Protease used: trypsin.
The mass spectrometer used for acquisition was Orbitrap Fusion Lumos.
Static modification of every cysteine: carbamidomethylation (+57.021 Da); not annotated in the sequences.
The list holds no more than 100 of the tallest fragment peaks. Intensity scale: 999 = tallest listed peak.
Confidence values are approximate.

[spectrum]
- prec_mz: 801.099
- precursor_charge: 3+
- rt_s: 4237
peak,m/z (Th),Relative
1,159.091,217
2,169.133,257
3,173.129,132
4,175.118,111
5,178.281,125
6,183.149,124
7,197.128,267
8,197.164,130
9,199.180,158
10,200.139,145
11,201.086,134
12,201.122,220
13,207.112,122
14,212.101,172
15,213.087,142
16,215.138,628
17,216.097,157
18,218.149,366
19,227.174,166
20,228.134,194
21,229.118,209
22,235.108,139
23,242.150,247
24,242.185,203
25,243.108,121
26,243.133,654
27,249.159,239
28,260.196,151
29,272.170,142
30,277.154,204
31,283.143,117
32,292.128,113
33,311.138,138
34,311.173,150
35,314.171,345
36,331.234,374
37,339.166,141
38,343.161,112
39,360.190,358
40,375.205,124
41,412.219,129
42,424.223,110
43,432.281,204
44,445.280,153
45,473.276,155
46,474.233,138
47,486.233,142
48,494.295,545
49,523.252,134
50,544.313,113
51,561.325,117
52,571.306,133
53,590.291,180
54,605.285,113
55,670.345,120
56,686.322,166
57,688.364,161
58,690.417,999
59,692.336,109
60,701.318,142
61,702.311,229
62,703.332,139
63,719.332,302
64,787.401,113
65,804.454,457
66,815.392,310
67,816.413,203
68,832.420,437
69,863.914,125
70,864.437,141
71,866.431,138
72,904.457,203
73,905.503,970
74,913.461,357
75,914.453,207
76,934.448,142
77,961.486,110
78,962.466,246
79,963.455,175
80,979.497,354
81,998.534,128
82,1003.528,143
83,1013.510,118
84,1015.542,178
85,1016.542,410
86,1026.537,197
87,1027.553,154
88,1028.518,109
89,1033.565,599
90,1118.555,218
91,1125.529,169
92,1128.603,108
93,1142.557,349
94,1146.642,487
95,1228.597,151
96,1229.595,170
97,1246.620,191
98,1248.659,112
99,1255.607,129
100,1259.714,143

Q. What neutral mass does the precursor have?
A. In daltons, 2400.275, from (m/z − 1.00728) × 3.

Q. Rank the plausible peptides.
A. LEAYQNLFYLLQTNPVYLAK (almost certain)

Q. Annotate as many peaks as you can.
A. int PV-CO = 169.133 | int PV = 197.128 | int LL-CO = 199.180 | y2-H2O = 200.139 | int EA = 201.086 | y2-NH3 = 201.122 | int AY-CO = 207.112 | int NP = 212.101 | a2 = 215.138 | int TN = 216.097 | y2 = 218.149 | int LL = 227.174 | int NL = 228.134 | int AY = 235.108 | int LQ = 242.150 | int QN = 243.108 | b2 = 243.133 | int YL-CO = 249.159 | int YL = 277.154 | int FY-CO = 283.143 | int YQ = 292.128 | int FY = 311.138 | int NPV = 311.173 | b3 = 314.171 | y3 = 331.234 | int PVY = 360.190 | int TNPV = 412.219 | int LFY = 424.223 | int PVYL = 473.276 | int NPVY = 474.233 | y4 = 494.295 | int PVYLA = 544.313 | b5 = 605.285 | y6 = 690.417 | b6-H2O = 701.318 | b6-NH3 = 702.311 | b6 = 719.332 | y7 = 804.454 | b7-NH3 = 815.392 | b7 = 832.420 | y8 = 905.503 | b8-H2O = 961.486 | b8-NH3 = 962.466 | b8 = 979.497 | y9-H2O = 1015.542 | y9-NH3 = 1016.542 | y9 = 1033.565 | b9-NH3 = 1125.529 | b9 = 1142.557 | y10 = 1146.642 | y11 = 1259.714